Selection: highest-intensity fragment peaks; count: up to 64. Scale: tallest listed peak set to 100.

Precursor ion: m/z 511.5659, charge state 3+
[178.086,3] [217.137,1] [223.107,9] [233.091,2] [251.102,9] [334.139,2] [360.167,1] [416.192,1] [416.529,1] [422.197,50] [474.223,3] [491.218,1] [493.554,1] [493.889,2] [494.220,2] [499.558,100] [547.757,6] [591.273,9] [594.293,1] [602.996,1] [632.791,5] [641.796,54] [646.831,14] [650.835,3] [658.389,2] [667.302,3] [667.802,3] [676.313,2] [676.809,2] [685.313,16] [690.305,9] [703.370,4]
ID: YSTSFVEHFMER
Probability correct: 0.99
Other contenders: none in contention
Elemental formula: C69H97N17O21S
Calculated mass: 1531.6766 Da
Precursor mass error: -0.5 ppm
Intensity explained: 38%
Cleavages seen: 6 of 11
Neutral mass: 1531.676 Da
Residues whose order the peaks leave open: Y1-S2, H8-R12
Marked peaks:
- a2, 223.107
- b2-H2O, 233.091
- b2, 251.102
- b3-H2O, 334.139
- y5(2+), 360.167
- y7(2+), 474.223
- y8(2+), 547.757
- y9(2+), 591.273
- y10-H2O(2+), 632.791
- y10(2+), 641.796
- b6-H2O, 667.302
- y11-H2O(2+), 676.313
- y11-H2O(2+) iso1, 676.809
- b6, 685.313

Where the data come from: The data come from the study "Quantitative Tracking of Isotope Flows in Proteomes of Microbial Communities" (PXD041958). Conditions of this sample: organism: acid mine drainage microbial community; material: biofilm; time: time point 0; setting: laboratory bioreactor, 40 °C, aerobic. enzyme=trypsin. Run on LTQ Orbitrap Velos, fragmented with CID.